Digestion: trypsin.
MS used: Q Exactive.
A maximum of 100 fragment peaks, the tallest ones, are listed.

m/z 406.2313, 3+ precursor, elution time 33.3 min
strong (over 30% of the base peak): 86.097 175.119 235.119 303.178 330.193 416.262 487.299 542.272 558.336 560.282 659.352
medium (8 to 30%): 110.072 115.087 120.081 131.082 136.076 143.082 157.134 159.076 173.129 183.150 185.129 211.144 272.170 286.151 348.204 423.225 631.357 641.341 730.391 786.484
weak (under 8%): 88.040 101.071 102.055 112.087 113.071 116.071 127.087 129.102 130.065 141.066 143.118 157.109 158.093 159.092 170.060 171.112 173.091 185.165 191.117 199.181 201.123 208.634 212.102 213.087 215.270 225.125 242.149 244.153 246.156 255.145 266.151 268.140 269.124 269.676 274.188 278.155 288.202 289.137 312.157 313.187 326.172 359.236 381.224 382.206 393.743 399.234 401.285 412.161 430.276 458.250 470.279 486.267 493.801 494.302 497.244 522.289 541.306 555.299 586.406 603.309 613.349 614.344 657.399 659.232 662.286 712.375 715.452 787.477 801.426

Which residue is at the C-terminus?
Arginine, written R.

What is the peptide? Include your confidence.
HPLPDVAALQR
Assignment confidence: very strong, 99%

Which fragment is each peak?
487.299 is y4, 558.336 is y5, 416.262 is y3, 86.097 is imm(L/I), 175.119 is y1, 560.282 is b5, 542.272 is b5-H2O, 330.193 is b3-H2O, 659.352 is b6, 235.119 is b2, 303.178 is y2, 348.204 is b3, 110.072 is imm(H), 286.151 is y2-NH3, 157.134 is AL-CO internal, 641.341 is b6-H2O, 115.087 is AA-CO internal, 183.150 is PL-CO internal, 631.357 is a6, 143.082 is AA internal, 211.144 is PL internal, 423.225 is PLPD internal, 730.391 is b7, 185.129 is AL internal, 158.093 is y1-NH3, 213.087 is PD internal, 242.149 is LQ internal, 143.118 is VA-CO internal, 101.071 is imm(Q), 208.634 is y3²⁺, 312.157 is PDV internal, 171.112 is VA internal, 712.375 is b7-H2O, 399.234 is y3-NH3, 326.172 is LPD internal, 88.040 is imm(D), 112.087 is imm(R-NH3), 801.426 is b8, 657.399 is y6, 244.153 is y4²⁺, 313.187 is ALQ internal, 522.289 is PLPDV internal, 157.109 is y1-H2O, 541.306 is y5-NH3

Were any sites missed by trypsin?
Zero missed sites.

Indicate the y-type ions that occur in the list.
y1, y2, y3, y4, y5 and y6.

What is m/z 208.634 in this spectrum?
m/z 208.634 is identified as y3²⁺, representing the last 3 residues (LQR), charge 2+.